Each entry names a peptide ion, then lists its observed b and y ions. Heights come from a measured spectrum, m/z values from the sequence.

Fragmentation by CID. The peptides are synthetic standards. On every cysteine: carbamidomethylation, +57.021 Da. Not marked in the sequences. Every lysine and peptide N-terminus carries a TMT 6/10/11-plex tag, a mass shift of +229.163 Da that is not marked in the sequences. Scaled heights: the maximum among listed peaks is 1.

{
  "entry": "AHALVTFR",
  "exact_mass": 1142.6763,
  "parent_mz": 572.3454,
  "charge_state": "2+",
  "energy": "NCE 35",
  "mzs": [175.119,261.655,301.207,311.697,322.187,353.716,361.232,411.755,422.245,423.235,438.266,485.290,509.303,522.303,622.387,635.388,706.425,721.456,822.503,843.484,969.572],
  "intensities": [0.170,0.040,0.420,0.210,0.080,0.020,0.170,0.120,0.160,0.150,0.340,0.160,0.450,0.200,0.630,0.320,0.520,0.710,0.210,1.000,0.170],
  "assignment": ["y1","y4 2+","b1","b4 2+","y2","y6 2+","b5 2+","b6 2+","y7 2+","y3","b2","b7 2+","b3","y4","b4","y5","y6","b5","b6","y7","b7"]
}

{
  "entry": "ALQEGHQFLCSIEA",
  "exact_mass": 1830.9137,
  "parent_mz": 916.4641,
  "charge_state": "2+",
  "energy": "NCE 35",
  "mzs": [414.291,419.214,497.269,542.350,570.804,579.244,627.346,671.393,692.328,707.361,728.414,750.877,807.419,839.397,865.473,871.940,967.455,993.531,1104.514,1140.600,1161.536,1253.684,1413.715],
  "intensities": [0.020,0.010,0.130,0.030,0.220,0.030,0.220,0.070,0.010,0.450,0.050,0.220,0.070,0.020,0.130,1.000,0.020,0.150,0.020,0.110,0.020,0.150,0.010],
  "assignment": ["b2","y4","b7 2+","b3","b8 2+","y5","b9 2+","b4","y6","b10 2+","b5","b11 2+","b12 2+","y7","b6","b13 2+","y8","b7","y9","b8","y10","b9","b10"]
}

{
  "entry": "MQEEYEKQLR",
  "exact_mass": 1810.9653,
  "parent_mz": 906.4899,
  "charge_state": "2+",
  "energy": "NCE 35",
  "mzs": [361.211,416.262,489.269,533.316,597.838,618.312,662.359,698.863,726.388,747.354,762.892,773.519,819.434,910.418,1039.460,1065.625,1194.668,1323.711,1396.718,1451.769,1524.777,1637.861],
  "intensities": [0.254,0.063,0.254,0.063,0.079,0.492,0.032,0.175,0.063,0.667,0.619,1.000,0.619,0.143,0.698,0.635,0.444,0.238,0.079,0.270,0.143,0.317],
  "assignment": ["b1","y3","b2","y6 2+","y7 2+","b3","y8 2+","b7 2+","y9 2+","b4","b8 2+","y4","b9 2+","b5","b6","y6","y7","y8","b7","y9","b8","b9"]
}

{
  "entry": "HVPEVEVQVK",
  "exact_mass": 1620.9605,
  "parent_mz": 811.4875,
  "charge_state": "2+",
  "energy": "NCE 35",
  "mzs": [367.229,376.276,460.756,465.795,466.298,475.344,563.350,603.403,628.377,692.393,702.471,791.461,831.514,920.504,930.582,1019.572,1059.625,1147.631,1156.677,1246.699,1255.746],
  "intensities": [0.290,0.110,0.010,0.030,0.450,0.050,0.020,0.070,0.010,0.060,0.070,0.040,0.050,0.040,0.060,0.030,0.020,0.040,1.000,0.070,0.140],
  "assignment": ["b1","y1","b6 2+","y6 2+","b2","y2","b3","y3","y9 2+","b4","y4","b5","y5","b6","y6","b7","y7","b8","y8","b9","y9"]
}